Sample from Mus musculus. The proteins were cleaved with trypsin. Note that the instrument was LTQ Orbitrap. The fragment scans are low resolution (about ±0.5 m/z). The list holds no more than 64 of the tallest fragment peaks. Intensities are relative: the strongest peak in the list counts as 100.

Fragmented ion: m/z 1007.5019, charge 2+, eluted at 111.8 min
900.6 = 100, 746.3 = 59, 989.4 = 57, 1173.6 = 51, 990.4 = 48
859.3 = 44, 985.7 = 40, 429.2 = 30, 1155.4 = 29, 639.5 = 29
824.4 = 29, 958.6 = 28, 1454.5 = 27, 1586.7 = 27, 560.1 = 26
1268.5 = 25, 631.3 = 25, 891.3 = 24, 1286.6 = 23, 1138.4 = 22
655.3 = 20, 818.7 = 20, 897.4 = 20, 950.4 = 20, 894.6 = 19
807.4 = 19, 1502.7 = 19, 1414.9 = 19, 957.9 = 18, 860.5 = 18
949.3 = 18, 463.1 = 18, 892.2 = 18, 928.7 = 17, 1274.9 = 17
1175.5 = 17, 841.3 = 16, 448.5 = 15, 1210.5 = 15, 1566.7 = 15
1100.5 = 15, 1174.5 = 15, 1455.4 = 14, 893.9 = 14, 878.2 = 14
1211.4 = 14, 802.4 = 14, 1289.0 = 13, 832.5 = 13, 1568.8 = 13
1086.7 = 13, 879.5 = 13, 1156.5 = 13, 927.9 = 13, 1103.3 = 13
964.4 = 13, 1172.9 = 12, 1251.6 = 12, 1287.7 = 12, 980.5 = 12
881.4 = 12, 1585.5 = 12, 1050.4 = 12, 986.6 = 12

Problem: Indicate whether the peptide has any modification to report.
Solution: Yes, a heavy SILAC label on K17.

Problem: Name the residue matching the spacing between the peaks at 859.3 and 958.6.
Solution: Gap 99.3: valine (V), residue mass 99.1.

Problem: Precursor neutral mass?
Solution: 2012.989 Da, i.e. (m/z − 1.00728) × 2.

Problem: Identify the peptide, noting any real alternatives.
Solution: NLDQEQLSQVLDAMFEK(+6.02) (0.99)

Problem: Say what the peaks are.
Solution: 429.2 -> y3+, 560.1 -> y4+, 631.3 -> y5+, 746.3 -> y6+, 824.4 -> b7-NH3+, 841.3 -> b7+, 859.3 -> y7+, 860.5 -> y7+ isotope, 893.9 -> y15++, 950.4 -> y16++, 958.6 -> y8+, 1086.7 -> y9+, 1138.4 -> b10-NH3+, 1155.4 -> b10+, 1156.5 -> b10+ isotope, 1173.6 -> y10+, 1174.5 -> y10+ isotope, 1251.6 -> b11-NH3+, 1268.5 -> b11+, 1286.6 -> y11+, 1287.7 -> y11+ isotope, 1414.9 -> y12+, 1454.5 -> b13+, 1455.4 -> b13+ isotope

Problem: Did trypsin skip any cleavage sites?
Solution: No missed sites.

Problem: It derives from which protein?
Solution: cAMP-dependent protein kinase type II-alpha regulatory subunit (Prkar2a, P12367), residues 139 to 155.